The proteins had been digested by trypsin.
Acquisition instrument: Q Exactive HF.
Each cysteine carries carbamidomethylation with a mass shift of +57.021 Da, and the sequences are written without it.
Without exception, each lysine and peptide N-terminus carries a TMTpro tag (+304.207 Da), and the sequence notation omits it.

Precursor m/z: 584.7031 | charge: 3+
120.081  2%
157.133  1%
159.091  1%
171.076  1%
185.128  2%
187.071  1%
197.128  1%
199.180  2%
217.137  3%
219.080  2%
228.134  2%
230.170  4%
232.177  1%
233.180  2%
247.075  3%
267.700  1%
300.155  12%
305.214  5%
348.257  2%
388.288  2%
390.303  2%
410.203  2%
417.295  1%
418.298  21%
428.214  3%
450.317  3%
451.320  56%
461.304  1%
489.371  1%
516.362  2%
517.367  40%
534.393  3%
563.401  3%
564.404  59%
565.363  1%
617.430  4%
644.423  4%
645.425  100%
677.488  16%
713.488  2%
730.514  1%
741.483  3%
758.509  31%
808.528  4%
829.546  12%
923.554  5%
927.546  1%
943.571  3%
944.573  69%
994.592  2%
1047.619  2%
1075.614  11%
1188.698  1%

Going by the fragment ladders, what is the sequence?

Neutral precursor mass: 1751.087 Da, from m/z 584.7031 at charge 3+.

y ladder, read from the C-terminal end, beginning with water plus a proton (19.018):
y1 451.320: +432.302 = K(+304.21)
y2 564.404: +113.084 = L/I
y3 677.488: +113.084 = L/I
y4 808.528: +131.040 = M
y5 923.554: +115.026 = D
y6 994.592: +71.038 = A
Remaining mass between the last y ion and MH+: 757.50 = an unread stretch

b ions in order from the N-terminus, measured from a proton (1.007):
b1 418.298: +417.291 = L/I with the terminal +304.21
b2 517.367: +99.069 = V
b3 645.425: +128.058 = Q
b4 758.509: +113.084 = L/I
b5 829.546: +71.037 = A
b6 944.573: +115.027 = D
b7 1075.614: +131.041 = M
b8 1188.698: +113.084 = L/I
Step from the final b ion to the whole peptide (MH+ - H2O): 545.39 = a gap consistent with K(+304.21) + L/I

We match the spectrum to LVQLADMLLK, calculated mass 1751.088 Da. The ladders do not distinguish L from I.

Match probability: 99%
Fragment ions:
- 451.320: y1
- 564.404: y2
- 677.488: y3
- 808.528: y4
- 923.554: y5
- 994.592: y6
- 418.298: b1
- 517.367: b2
- 645.425: b3
- 758.509: b4
- 829.546: b5
- 944.573: b6
- 1075.614: b7
- 1188.698: b8
- 741.483: b4-NH3
- 927.546: b6-NH3
- 390.303: a1
- 489.371: a2
- 617.430: a3
- 730.514: a4
- 1047.619: a7
- 157.133: internal-LA-CO
- 185.128: internal-LA
- 187.071: internal-AD
- 219.080: internal-DM-CO
- 228.134: internal-VQ
- 247.075: internal-DM
- 300.155: internal-LAD
- 428.214: internal-QLAD
- 305.214: tag ion